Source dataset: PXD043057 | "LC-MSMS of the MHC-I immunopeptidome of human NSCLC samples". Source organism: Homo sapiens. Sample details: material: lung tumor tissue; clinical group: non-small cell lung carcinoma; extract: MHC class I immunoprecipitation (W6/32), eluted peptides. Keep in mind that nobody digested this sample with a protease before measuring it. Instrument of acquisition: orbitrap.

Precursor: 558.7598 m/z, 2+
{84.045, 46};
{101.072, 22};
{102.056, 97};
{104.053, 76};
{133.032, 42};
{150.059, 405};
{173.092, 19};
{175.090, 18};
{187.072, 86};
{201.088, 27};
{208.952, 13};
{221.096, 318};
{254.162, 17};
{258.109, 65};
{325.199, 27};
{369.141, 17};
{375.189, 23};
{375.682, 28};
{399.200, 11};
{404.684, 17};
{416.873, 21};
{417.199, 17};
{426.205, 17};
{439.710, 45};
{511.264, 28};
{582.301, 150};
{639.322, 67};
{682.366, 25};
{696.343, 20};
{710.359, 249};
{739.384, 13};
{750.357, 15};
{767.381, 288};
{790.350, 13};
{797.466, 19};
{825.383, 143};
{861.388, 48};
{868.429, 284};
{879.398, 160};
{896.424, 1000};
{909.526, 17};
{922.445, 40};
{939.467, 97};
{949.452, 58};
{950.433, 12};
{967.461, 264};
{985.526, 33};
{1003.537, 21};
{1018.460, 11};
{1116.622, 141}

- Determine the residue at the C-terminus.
  Methionine, symbol M.

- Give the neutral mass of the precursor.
  The expression (m/z − 1.00728) × 2 evaluates to 1115.505 Da.

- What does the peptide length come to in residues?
  Residues: 11.

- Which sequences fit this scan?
  APRAGEQGEAM 99%

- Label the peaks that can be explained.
  imm(E-H2O): 84.045
imm(Q): 101.072
imm(E): 102.056
imm(M): 104.053
y1: 150.059
EA-CO internal: 173.092
GE internal: 187.072
EA internal: 201.088
y2: 221.096
PR internal: 254.162
EQ internal: 258.109
b3: 325.199
b8-H2O++: 375.189
b8-NH3++: 375.682
b9-H2O++: 439.710
PRAGE internal: 511.264
b6: 582.301
PRAGEQ internal: 639.322
a7: 682.366
b7: 710.359
a8: 739.384
b8-NH3: 750.357
b8: 767.381
a9: 868.429
b9-NH3: 879.398
b9: 896.424
a10: 939.467
b10-H2O: 949.452
b10-NH3: 950.433
b10: 967.461

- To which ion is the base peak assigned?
  Assignment for m/z 896.424: b9, i.e. the first 9 residues (APRAGEQGE), charge 1+.

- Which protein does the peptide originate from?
  Protein PRRC2B (PRRC2B, Q5JSZ5), residues 1519 to 1529.

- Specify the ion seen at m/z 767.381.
  At m/z 767.381 the ion is b8, which denotes the first 8 residues (APRAGEQG), charge 1+.

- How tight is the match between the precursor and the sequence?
  Since the calculated m/z is 558.7588, the error works out to +1.9 ppm.